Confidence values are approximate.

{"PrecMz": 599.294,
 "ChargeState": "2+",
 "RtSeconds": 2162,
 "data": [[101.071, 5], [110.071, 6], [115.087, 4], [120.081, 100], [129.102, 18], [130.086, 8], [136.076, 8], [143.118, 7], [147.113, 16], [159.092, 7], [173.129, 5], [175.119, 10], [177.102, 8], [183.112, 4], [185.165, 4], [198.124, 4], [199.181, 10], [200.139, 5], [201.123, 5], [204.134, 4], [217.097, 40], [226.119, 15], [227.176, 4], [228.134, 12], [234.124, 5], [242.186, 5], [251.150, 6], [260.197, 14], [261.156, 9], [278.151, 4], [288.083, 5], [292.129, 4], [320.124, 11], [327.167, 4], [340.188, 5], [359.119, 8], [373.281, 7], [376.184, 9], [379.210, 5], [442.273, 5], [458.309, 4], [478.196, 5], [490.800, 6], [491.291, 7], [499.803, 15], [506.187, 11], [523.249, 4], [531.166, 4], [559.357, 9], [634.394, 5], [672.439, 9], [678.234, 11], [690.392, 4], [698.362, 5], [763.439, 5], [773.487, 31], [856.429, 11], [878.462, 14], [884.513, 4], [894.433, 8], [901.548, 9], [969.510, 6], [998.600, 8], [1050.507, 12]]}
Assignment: FD[Carbamidomethyl]DENFILK (fairly high); or [Carbamidomethyl]-FDDENFILK (very low)
Modifications: carbamidomethylation on D2
Formula: C55H80N12O18
Explained intensity: 41%
Ion assignments for the leading candidate:
120.081 imm(F)
129.102 y1-H2O
130.086 y1-NH3
147.113 y1
242.186 y2-H2O
260.197 y2
292.129 a2
320.124 b2
359.119 internal-DEN
373.281 y3
506.187 internal-DENF
531.166 internal-D[Carbamidomethyl]DEN
634.394 y5
678.234 b5
763.439 y6
878.462 y7
1050.507 y8

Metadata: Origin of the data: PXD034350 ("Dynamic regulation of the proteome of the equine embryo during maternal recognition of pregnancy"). The sample comes from Equus caballus. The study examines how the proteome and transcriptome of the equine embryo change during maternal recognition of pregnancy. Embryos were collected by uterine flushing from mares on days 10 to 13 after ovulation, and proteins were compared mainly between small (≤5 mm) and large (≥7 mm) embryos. Peptides were generated by digestion with trypsin. These are HCD spectra acquired on Q Exactive HF.